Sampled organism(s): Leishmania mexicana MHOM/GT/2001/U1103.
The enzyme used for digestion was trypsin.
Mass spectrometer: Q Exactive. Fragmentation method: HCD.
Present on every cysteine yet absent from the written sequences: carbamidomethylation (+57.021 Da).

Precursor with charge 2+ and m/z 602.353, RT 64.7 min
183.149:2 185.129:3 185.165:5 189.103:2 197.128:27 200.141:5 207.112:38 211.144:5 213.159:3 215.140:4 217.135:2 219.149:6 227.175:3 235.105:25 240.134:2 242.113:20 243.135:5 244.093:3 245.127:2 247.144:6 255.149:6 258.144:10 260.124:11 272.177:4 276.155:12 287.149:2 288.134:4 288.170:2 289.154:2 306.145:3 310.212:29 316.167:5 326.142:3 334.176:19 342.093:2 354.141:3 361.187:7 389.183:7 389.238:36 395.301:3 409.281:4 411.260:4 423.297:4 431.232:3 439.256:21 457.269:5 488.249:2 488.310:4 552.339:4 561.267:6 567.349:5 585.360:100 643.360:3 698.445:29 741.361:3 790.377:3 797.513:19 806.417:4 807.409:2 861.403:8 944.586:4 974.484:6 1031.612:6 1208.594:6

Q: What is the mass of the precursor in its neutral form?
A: In daltons, 1202.691, from (m/z − 1.00728) × 2.

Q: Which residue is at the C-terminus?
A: K = lysine.

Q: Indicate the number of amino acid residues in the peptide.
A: 11 residues long.

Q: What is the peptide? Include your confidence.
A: TASFVIPVLEK [0.99]

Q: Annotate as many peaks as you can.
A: int. IP-CO 183.149 | int. VI-CO 185.165 | int. PV 197.128 | int. SF-CO 207.112 | int. IP 211.144 | int. VI 213.159 | int. LE-CO 215.140 | int. FV-CO 219.149 | int. SF 235.105 | b3-H2O 242.113 | int. LE 243.135 | int. FV 247.144 | y2-H2O 258.144 | b3 260.124 | y2 276.155 | int. ASF-H2O 288.134 | int. ASF 306.145 | int. VIP 310.212 | int. SFV-H2O 316.167 | int. SFV 334.176 | b4-H2O 389.183 | y3 389.238 | int. VIPV 409.281 | int. IPVL 423.297 | int. PVLE 439.256 | b5-H2O 488.249 | y4 488.310 | y5-H2O 567.349 | y5 585.360 | y6 698.445 | y7 797.513 | y8 944.586 | y9 1031.612